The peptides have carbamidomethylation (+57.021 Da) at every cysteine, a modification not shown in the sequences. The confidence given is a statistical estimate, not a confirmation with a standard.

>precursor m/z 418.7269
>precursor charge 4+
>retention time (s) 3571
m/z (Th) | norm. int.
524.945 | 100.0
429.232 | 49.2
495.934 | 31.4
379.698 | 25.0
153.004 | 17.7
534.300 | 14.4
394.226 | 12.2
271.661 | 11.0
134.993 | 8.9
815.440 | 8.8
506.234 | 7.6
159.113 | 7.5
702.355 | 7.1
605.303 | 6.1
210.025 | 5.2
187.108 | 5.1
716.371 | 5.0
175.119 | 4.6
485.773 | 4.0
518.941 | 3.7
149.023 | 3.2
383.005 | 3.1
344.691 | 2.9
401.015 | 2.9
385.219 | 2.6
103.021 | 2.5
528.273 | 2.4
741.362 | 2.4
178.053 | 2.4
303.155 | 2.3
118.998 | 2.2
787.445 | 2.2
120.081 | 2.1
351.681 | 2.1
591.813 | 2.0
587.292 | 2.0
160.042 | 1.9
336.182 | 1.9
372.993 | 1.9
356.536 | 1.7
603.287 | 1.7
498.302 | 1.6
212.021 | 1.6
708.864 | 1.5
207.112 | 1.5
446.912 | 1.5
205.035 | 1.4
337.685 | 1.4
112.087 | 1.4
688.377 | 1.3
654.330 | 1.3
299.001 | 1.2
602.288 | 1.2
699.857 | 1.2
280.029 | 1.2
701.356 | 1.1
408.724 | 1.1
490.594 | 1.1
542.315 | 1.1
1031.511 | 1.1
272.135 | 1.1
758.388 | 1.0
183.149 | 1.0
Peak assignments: 524.945: y14+++ | 429.232: y8++ | 495.934: y13+++ | 379.698: y7++ | 534.300: y10++ | 271.661: y5++ | 815.440: b7 | 506.234: internal SFRD | 159.113: a2 | 702.355: b6 | 605.303: b5 | 187.108: b2 | 175.119: y1 | 485.773: y9++ | 741.362: y7-NH3 | 303.155: b5++ | 787.445: a7 | 120.081: imm. F | 351.681: b6++ | 591.813: y11++ | 587.292: b5-H2O | 336.182: y6++ | 356.536: y10+++ | 446.912: y12+++ | 112.087: imm. R-NH3 | 654.330: y6-NH3 | 542.315: y5 | 272.135: internal RD | 758.388: y7
Assignment: VSFRDPLVSEGGPRR (prob. 99%)
Elemental formula: C72H118N24O22 | Monoisotopic mass: 1670.8853 Da | Share of listed intensity explained: 75% | Taxon: Homo sapiens | Measured neutral mass: 1670.878 Da | Residues whose order the peaks leave open: G11-R14

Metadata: This sample is of Homo sapiens origin. Sample details: strain: U2OS; material: cells; extract: SUMO-modified peptides enriched; method: Q Exactive HF, unfractionated; fraction: unfractionated. Proteins were cut into peptides with trypsin. Acquired with HCD fragmentation.